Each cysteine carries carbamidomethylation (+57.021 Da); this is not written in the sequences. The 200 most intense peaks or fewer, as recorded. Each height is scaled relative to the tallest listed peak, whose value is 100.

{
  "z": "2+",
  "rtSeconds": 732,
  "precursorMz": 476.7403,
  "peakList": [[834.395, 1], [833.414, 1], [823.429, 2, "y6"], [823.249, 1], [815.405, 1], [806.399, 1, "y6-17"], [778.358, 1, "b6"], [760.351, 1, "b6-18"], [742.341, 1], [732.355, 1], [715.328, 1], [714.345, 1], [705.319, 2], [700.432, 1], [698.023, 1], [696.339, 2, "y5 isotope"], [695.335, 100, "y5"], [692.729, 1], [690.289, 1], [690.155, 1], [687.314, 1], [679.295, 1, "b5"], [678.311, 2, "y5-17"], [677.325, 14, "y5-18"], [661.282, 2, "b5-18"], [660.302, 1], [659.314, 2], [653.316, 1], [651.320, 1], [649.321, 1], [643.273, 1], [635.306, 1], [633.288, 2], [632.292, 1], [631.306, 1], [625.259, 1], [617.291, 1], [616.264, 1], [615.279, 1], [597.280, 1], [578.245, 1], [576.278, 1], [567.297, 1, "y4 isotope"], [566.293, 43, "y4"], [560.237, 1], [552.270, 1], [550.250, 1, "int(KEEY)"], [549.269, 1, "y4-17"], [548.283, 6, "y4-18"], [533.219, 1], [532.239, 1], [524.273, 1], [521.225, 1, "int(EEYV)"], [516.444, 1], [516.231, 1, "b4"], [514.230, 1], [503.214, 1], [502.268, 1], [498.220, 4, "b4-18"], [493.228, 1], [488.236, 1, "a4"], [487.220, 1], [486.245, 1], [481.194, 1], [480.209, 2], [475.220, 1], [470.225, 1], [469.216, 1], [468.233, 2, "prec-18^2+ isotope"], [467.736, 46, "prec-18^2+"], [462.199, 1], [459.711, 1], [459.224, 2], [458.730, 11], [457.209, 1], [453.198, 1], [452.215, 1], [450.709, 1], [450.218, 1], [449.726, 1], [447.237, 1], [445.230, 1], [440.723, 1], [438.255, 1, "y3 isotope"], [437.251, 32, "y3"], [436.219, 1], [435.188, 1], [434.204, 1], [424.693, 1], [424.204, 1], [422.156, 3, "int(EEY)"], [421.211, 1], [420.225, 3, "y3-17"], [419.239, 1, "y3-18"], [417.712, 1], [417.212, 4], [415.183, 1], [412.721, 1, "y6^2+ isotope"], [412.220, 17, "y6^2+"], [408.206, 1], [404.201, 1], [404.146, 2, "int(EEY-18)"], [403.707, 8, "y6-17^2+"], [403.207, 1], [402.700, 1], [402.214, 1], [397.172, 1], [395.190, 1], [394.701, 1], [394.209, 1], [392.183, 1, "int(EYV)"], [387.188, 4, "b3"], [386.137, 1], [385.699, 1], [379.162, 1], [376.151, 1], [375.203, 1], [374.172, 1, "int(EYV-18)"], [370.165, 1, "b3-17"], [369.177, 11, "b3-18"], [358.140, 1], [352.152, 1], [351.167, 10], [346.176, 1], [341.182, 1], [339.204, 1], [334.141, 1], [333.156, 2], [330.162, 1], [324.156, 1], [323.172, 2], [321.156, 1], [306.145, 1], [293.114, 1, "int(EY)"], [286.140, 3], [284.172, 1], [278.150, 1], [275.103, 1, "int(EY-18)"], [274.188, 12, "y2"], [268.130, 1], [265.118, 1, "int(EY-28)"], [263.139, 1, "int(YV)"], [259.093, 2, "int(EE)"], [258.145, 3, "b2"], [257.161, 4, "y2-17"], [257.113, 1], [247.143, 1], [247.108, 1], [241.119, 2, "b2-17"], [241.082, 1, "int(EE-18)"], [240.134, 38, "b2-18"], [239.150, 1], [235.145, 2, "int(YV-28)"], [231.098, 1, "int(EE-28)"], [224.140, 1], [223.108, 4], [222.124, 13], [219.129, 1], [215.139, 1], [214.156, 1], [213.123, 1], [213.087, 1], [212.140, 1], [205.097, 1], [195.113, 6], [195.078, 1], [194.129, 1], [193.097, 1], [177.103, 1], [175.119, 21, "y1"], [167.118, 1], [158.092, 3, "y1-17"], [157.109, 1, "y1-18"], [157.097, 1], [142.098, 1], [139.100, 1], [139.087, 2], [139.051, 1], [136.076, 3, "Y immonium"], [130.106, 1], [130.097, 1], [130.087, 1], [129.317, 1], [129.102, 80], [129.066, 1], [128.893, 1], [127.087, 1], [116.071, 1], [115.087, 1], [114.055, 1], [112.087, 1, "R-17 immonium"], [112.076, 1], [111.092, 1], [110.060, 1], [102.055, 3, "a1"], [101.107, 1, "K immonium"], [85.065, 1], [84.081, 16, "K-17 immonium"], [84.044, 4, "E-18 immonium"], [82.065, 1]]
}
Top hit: EKEEYVR [confident]
Modified residues: none
Precursor error: -0.1 ppm
Intensity explained: 69%
Bonds covered: 6 of 6
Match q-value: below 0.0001
Measured neutral mass: 951.466 Da
Residues whose order the peaks leave open: none

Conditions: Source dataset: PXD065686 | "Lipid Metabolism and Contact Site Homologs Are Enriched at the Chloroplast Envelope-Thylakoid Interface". Origin (species): Lathyrus oleraceus. Conditions of this sample: material: chloroplast membrane fraction; extract: sucrose gradient membrane fraction, in-gel tryptic digest. Peptides were produced with trypsin as the protease. The peptides were measured on Orbitrap Eclipse.